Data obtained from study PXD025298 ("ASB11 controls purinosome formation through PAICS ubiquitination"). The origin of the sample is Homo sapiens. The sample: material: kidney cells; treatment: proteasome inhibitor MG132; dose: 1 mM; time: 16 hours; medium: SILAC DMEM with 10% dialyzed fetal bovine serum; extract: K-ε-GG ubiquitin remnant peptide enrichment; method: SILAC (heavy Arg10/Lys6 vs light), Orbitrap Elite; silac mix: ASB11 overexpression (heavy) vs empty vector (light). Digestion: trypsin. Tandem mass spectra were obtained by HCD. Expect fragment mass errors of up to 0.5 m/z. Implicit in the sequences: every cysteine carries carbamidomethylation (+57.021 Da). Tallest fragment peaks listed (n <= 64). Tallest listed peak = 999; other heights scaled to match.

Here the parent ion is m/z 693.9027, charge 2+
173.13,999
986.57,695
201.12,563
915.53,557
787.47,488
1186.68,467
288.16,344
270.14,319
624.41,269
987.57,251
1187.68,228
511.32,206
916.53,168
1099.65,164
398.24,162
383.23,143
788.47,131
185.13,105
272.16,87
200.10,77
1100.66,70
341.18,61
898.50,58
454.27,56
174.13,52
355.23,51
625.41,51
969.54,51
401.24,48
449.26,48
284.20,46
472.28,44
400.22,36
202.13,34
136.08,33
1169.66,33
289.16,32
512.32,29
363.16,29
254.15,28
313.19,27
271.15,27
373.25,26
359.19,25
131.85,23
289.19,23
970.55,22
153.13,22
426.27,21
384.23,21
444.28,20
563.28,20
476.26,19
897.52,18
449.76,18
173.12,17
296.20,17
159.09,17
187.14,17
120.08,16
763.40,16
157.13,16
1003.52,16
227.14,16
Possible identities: {"KALASEDVTALLR": "95%"}
Molecular formula: C60H107N17O20 | Bonds covered: 7 of 12 | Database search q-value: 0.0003 | Source protein: Lysine-specific demethylase 5D (KDM5D, Q9BY66) | Protein's organism: Homo sapiens | Precursor neutral mass: 1385.791 Da | Order not shown by the fragments: K1-A2, A4-S5, D7-T9, L12-R13
Identified fragments: [(157.13, "y1-H2O"), (200.10, "b2"), (270.14, "y2-H2O"), (288.16, "y2"), (296.20, "b3-NH3"), (313.19, "b3"), (383.23, "y3-H2O"), (401.24, "y3"), (454.27, "b5-NH3"), (472.28, "y4"), (787.47, "y7"), (788.47, "y7 isotope"), (897.52, "b9-H2O"), (915.53, "b9"), (916.53, "y8"), (969.54, "b10-NH3"), (970.55, "b10-NH3 isotope"), (986.57, "b10"), (987.57, "b10 isotope"), (1099.65, "b11"), (1100.66, "b11 isotope"), (1169.66, "y11-H2O"), (1187.68, "y11")]